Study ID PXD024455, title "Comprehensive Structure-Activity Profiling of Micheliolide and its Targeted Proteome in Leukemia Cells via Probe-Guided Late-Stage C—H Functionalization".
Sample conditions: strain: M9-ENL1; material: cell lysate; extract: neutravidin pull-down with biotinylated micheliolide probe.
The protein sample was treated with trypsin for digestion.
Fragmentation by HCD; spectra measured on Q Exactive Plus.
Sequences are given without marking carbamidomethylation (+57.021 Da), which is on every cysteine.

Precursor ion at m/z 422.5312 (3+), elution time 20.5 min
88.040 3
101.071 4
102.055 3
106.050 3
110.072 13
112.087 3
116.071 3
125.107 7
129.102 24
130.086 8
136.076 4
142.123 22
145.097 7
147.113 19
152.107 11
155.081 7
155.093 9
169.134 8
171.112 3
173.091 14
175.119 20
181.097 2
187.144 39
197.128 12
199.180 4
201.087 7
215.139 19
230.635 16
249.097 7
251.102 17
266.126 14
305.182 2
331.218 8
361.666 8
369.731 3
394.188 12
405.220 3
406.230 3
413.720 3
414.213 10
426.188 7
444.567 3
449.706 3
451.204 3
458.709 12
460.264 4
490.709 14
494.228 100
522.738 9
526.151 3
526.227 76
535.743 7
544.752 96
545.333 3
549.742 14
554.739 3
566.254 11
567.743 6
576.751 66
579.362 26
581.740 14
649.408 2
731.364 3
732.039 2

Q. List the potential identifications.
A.
#1 LTAEEM(ox)DERR (firm)

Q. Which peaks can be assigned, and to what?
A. 175.12: y1; 331.22: y2; 460.26: y3; 230.64: y3 2+; 361.67: y5 2+; 426.19: y6 2+; 490.71: y7 2+; 526.23: y8 2+; 576.75: y9 2+; 215.14: b2; 394.19: y6-CH4SO 2+; 458.71: y7-CH4SO 2+; 494.23: y8-CH4SO 2+; 544.75: y9-CH4SO 2+; 567.74: y9-H2O 2+; 197.13: b2-H2O; 187.14: a2; 88.04: imm D; 102.06: imm E; 112.09: imm R-NH3